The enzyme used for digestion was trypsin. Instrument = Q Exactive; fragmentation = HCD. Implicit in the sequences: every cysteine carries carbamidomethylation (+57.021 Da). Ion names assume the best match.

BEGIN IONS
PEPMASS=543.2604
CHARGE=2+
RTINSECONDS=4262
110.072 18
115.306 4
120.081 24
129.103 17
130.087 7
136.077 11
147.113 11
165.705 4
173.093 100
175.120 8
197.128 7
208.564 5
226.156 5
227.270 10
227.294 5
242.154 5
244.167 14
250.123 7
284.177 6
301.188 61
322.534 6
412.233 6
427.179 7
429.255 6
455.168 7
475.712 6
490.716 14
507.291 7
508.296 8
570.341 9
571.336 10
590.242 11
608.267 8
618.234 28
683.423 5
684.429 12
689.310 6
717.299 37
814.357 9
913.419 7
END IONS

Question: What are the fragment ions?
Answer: y2 = 173.093, b4 = 455.168, b5 = 618.234, b6 = 717.299, b7 = 814.357, b8 = 913.419, a6 = 689.310, internal VP = 197.128, imm(H) = 110.072, imm(Y) = 136.077

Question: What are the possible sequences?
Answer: MADHYVPVPG
How sure: 0.99

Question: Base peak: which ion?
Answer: m/z 173.093 is due to y2, that is, the last 2 residues (PG), charge 1+.

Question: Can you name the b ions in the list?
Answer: b4, b5, b6, b7 and b8.

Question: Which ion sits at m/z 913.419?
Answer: At m/z 913.419 the ion is b8, which denotes the first 8 residues (MADHYVPV), charge 1+.

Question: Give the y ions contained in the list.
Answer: y2.